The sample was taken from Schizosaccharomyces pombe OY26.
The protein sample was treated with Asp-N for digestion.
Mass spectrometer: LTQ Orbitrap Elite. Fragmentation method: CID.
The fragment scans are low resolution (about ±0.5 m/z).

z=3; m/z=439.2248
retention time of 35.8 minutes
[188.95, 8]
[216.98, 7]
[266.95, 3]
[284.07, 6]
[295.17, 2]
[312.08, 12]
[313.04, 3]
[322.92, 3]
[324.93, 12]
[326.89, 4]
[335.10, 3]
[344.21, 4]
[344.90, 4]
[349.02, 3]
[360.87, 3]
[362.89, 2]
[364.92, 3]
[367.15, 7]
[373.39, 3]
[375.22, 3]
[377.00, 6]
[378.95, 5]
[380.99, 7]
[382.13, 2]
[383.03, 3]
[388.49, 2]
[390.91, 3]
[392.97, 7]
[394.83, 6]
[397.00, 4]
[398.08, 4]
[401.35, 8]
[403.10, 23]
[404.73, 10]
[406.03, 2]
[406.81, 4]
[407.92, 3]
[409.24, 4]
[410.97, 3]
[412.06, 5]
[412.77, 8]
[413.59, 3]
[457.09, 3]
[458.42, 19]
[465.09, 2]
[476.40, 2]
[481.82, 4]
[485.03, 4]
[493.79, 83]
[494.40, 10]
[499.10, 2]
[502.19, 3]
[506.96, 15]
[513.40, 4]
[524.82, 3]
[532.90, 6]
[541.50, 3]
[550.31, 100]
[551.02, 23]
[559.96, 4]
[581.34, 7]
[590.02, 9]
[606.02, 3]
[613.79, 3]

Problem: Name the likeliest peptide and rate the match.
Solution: {"DTLANNPDARTK": "99%"}

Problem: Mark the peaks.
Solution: 458.42 = y8^2; 493.79 = y9^2; 550.31 = y10^2; 312.08 = b3-H2O

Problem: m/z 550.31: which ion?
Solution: The peak at m/z 550.31 is assigned to y10^2, which represents the last 10 residues (LANNPDARTK), charge 2+.

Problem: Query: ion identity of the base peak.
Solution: The peak at m/z 550.31 is y10^2: the last 10 residues (LANNPDARTK), charge 2+.

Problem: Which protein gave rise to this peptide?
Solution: Isocitrate dehydrogenase [NAD] subunit 2, mitochondrial (idh2, Q9USP8), residues 348 to 359.

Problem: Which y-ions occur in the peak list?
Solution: y8, y9 and y10.